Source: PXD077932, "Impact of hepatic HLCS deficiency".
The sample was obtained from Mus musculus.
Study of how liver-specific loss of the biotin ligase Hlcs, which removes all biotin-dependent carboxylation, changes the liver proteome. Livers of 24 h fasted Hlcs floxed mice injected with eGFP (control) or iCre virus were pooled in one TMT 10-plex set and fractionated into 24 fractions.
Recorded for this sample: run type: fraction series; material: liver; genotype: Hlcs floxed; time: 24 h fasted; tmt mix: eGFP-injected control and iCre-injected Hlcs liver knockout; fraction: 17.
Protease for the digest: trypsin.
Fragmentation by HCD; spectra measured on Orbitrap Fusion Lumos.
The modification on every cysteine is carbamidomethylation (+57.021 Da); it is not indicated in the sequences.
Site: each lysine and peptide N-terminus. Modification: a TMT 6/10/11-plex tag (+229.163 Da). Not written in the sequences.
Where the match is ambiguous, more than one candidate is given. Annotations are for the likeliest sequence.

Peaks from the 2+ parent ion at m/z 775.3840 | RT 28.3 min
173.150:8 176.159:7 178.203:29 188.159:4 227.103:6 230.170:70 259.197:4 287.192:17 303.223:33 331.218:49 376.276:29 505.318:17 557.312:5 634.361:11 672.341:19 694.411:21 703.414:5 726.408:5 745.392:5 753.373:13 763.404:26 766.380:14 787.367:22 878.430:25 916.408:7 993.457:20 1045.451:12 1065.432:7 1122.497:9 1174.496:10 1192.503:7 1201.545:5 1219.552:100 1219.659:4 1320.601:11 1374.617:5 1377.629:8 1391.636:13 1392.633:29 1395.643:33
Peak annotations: {"y1 +K": 376.276, "y2 +E": 505.318, "y3 +E": 634.361, "y4 +E": 763.404, "y5 +D": 878.430, "y6 +D": 993.457, "y7 +E": 1122.497, "y8 +P": 1219.552, "b1 +T": 331.218, "b3 +PE": 557.312, "b4 +D": 672.341, "b5 +D": 787.367, "b6 +E": 916.408, "b7 +E": 1045.451, "b8 +E": 1174.496, "y4-H2O": 745.392, "y8-H2O": 1201.545, "a1": 303.223, "precursor-H2O 2+": 766.380, "int PE": 227.103, "cleaved tag": 230.170}
Interpretation: TPEDDEEEK
Match probability: 0.99
Next best: none in contention
Mods: only the fixed ones | Formula: C59[13C]8H106N12[15N]2O27 | Theoretical neutral mass: 1548.7561 Da | Precursor mass error: -1.7 ppm | Matched intensity: 68% | Backbone bonds with an ion: 8 of 8 | Protein match: Mitochondrial inner membrane m-AAA protease component paraplegin (Spg7, Q3ULF4) | Precursor neutral mass: 1548.753 Da | Order not fixed by the main ion series: none